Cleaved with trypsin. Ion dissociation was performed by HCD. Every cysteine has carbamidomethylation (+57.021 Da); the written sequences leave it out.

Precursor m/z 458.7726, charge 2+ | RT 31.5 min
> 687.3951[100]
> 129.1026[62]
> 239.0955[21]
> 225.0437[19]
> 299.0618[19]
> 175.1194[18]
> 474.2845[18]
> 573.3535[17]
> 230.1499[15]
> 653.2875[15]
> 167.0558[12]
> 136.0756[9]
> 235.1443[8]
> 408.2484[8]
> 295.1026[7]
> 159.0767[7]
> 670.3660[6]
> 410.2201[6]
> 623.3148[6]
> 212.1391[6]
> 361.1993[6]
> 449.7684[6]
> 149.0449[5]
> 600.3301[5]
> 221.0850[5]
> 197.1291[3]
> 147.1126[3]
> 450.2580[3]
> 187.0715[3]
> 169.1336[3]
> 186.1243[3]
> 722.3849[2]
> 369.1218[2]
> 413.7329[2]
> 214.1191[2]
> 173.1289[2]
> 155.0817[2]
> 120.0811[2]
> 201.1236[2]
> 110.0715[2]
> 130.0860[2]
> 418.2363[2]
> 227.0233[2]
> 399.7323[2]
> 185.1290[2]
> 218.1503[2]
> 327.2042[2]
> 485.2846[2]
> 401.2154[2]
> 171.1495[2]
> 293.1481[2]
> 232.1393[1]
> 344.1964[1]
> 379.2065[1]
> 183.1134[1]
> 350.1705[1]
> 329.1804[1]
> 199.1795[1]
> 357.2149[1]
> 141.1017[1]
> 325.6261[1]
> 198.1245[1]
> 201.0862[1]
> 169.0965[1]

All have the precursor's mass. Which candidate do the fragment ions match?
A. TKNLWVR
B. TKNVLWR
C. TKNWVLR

TKNVLWR (B).

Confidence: 99%
Annotated peaks:
mz,ion
175.1194,y1
361.1993,y2
474.2845,y3
573.3535,y4
687.3951,y5
408.2484,y6(2+)
230.1499,b2
344.1964,b3
670.3660,y5-NH3
399.7323,y6-NH3(2+)
212.1391,b2-H2O
449.7684,precursor-H2O(2+)
450.2580,precursor-NH3(2+)
186.1243,internal-NV-CO
214.1191,internal-NV
327.2042,internal-NVL